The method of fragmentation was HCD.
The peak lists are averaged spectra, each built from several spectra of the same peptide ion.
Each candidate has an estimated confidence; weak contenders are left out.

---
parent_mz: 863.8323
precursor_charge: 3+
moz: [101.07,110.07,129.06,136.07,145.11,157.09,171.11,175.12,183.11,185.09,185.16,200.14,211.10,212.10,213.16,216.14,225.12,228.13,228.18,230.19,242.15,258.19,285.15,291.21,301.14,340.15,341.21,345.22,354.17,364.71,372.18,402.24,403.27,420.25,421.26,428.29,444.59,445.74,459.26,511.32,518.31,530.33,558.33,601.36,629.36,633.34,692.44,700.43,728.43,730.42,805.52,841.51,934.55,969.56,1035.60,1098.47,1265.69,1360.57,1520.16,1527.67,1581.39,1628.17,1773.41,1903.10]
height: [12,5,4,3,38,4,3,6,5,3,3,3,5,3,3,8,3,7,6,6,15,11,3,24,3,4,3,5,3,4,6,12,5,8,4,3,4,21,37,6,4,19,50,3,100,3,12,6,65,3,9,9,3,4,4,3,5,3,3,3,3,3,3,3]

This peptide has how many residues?
It contains 21 residues.

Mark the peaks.
291.21 (y1 +K[iTRAQ4plex]); 420.25 (y2 +E); 692.44 (y3 +K[iTRAQ4plex]); 805.52 (y4 +L); 403.27 (y4++); 934.55 (y5 +E); 1035.60 (y6 +T); 518.31 (y6++); 1265.69 (y8 +TE); 258.19 (b1 +[iTRAQ4plex]-L); 345.22 (b2 +S); 402.24 (b3 +G); 459.26 (b4 +G); 558.33 (b5 +V); 629.36 (b6 +A); 728.43 (b7 +V); 841.51 (b8 +I); 969.56 (b9 +Q); 230.19 (a1); 530.33 (a5); 601.36 (a6); 700.43 (a7); 129.06 (internal-GA); 157.09 (internal-GV); 171.11 (internal-VA); 185.16 (internal-VI-CO); 200.14 (internal-QV-CO); 213.16 (internal-VI); 228.13 (internal-QV); 242.15 (internal-IQ); 285.15 (internal-QVG); 301.14 (internal-AQT); 341.21 (internal-VIQ); 101.07 (imm Q); 145.11 (intact tag); 421.26 (y2 iso1)

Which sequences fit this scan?
  [iTRAQ4plex]-LSGGVAVIQVGAQTETELK[iTRAQ4plex]EK[iTRAQ4plex] (confidence 99%)

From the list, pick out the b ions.
b1, b2, b3, b4, b5, b6, b7, b8 and b9.

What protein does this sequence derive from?
Chaperonin 60 subunit beta 1, chloroplastic (CPN60B1, P21240), residues 426 to 446; number of other genes with the same peptide: 2.

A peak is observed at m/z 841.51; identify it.
The ion at m/z 841.51 is b8, corresponding to the first 8 residues (LSGGVAVI), charge 1+.